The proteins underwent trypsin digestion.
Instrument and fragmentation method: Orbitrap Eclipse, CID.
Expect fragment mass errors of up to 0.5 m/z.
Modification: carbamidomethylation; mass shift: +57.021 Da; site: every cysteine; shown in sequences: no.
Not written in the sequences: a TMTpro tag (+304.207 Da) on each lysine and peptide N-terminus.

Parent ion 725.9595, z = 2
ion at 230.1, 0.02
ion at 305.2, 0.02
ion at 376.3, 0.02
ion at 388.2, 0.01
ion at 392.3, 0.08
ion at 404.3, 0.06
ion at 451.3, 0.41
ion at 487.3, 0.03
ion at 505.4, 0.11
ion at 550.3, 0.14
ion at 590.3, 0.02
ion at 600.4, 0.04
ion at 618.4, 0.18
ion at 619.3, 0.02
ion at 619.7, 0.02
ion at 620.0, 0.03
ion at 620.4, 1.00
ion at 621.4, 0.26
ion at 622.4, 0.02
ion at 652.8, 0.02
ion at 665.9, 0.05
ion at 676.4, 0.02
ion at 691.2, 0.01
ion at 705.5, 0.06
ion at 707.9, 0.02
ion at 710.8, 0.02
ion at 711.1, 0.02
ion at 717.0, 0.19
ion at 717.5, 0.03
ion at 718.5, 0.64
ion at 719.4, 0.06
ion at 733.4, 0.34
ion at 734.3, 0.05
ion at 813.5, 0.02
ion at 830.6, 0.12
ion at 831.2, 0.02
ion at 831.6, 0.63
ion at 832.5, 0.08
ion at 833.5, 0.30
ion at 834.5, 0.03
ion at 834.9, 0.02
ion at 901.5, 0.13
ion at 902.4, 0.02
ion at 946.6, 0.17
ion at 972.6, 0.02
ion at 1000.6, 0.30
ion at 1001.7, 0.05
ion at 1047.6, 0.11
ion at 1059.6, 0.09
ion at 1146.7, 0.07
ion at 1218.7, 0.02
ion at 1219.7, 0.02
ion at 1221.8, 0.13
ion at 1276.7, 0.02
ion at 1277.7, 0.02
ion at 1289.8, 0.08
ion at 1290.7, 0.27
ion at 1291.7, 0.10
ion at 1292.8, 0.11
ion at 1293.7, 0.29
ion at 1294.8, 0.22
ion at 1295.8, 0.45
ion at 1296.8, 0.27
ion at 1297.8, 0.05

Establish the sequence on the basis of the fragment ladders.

Precursor (2+) at m/z 725.9595: neutral mass 1449.904 Da.

y-ion series, C-terminus onward, starting at 19.018 (water plus a proton):
y1 451.3: +432.3 = K(+304.21)
y2 550.3: +99.0 = V
y3 621.4: +71.1 = A
y4 718.5: +97.1 = P
y5 831.6: +113.1 = L/I
y6 946.6: +115.0 = D
y7 1059.6: +113.0 = L/I
How far from the last y ion to MH+? 391.3 = S with the terminal +304.21

Beginning at a proton (1.007), read the b ions from the N-terminus:
b1 392.3: +391.3 = S with the terminal +304.21
b2 505.4: +113.1 = L/I
b3 620.4: +115.0 = D
b4 733.4: +113.0 = L/I
b5 830.6: +97.2 = P
b6 901.5: +70.9 = A
b7 1000.6: +99.1 = V
Remainder from the last b ion to MH+ minus water: 432.3 = K(+304.21)

Matched to SLDLPAVK, 1449.905 Da calc. Caveat: nothing in these steps tells L from I.

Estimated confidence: 0.99
Peak identities: 620.4 = b3, 718.5 = y4, 831.6 = y5, 451.3 = y1, 733.4 = b4, 1000.6 = b7, 621.4 = y3, 717.0 = precursor-H2O++, 946.6 = y6, 550.3 = y2, 901.5 = b6, 830.6 = b5, 505.4 = b2, 1059.6 = y7, 832.5 = y5 isotope, 392.3 = b1, 719.4 = y4 isotope, 705.5 = a4, 1001.7 = b7 isotope, 734.3 = b4 isotope, 487.3 = b2-H2O, 622.4 = y3 isotope, 972.6 = a7, 902.4 = b6 isotope